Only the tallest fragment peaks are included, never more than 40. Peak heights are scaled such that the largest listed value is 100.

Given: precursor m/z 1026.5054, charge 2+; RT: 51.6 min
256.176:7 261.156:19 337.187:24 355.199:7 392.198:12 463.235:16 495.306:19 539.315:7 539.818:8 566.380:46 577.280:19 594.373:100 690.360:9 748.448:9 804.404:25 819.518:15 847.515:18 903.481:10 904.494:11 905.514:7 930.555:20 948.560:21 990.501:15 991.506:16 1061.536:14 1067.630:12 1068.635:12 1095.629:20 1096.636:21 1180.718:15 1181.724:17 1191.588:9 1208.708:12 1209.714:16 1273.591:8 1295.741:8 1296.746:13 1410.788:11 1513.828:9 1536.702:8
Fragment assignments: y11 = 1273.591
Rank 1: QLYFNLHTEMFPGGELR (confidence 60%)
Observed mass: 2050.996 Da

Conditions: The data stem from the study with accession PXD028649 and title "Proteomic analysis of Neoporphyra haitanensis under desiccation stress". The sample was sourced from Pyropia haitanensis. Recorded for this sample: material: thalli; treatment: desiccation to 5% relative water content. The protease used was trypsin. Precursors were fragmented using HCD; instrument: Orbitrap Fusion Lumos.